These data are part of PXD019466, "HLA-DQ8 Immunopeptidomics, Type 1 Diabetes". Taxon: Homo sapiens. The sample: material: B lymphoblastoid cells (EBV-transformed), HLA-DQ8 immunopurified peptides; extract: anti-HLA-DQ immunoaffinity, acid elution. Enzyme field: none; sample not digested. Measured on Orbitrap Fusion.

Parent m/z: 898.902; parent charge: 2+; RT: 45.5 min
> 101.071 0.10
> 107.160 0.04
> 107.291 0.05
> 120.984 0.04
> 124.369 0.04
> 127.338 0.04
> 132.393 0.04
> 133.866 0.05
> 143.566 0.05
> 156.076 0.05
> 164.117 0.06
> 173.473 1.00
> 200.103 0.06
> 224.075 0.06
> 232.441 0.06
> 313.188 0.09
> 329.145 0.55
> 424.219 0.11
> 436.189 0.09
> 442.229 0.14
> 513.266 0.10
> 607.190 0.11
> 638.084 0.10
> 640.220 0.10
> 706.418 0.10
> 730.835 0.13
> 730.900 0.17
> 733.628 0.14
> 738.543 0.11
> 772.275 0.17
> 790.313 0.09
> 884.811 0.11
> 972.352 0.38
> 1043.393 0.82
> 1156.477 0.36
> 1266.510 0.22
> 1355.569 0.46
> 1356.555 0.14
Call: AEQLAQIAAENEEDEH 0.99
Mods: none | Formula: C73H113N21O32 | Calculated mass: 1795.7861 Da | Backbone bonds with an ion: 8 of 15 | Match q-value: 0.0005 | Order not fixed by the main ion series: A1-Q3, A9-E10, N11-E15
Ions assigned:
y1 +H: 156.076
y6: 772.275
y8 +AE: 972.352
y9 +A: 1043.393
y10 +I: 1156.477
y12 +AQ: 1355.569
b3 +AEQ: 329.145
b4 +L: 442.229
b5 +A: 513.266
y5-H2O: 640.220
y11-H2O: 1266.510
b4-H2O: 424.219
int(AQ): 200.103
int(QLA): 313.188
immonium Q: 101.071